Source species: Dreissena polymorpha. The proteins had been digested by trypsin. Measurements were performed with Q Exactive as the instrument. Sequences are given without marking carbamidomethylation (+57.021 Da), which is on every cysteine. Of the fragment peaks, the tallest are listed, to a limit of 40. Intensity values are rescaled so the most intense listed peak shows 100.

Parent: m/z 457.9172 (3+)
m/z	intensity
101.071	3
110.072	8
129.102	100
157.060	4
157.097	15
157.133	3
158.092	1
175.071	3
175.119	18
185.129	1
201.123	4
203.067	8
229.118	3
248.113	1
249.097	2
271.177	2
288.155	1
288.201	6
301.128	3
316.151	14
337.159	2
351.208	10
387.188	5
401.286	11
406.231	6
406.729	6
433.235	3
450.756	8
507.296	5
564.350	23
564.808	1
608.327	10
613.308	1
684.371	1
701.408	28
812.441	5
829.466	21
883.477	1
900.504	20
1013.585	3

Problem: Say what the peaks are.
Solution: 101.07 immonium Q, 110.07 immonium H, 129.10 a2+, 157.10 b2+, 157.13 LA-CO internal, 158.09 y1-NH3+, 175.07 SD-CO internal, 175.12 y1+, 185.13 LA internal, 201.12 DL-CO internal, 203.07 SD internal, 229.12 DL internal, 271.18 y2-NH3+, 288.20 y2+, 301.13 HY internal, 316.15 SDL internal, 337.16 AQH internal, 351.21 y5++, 387.19 SDLA internal, 401.29 y3+, 450.76 y7++, 507.30 y8++, 564.35 y4+, 564.81 y9++, 608.33 y10++, 701.41 y5+, 812.44 y6-NH3+, 829.47 y6+, 883.48 y7-NH3+, 900.50 y7+, 1013.59 y8+

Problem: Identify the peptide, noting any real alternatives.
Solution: GVSDLAQHYLIR, probability 99%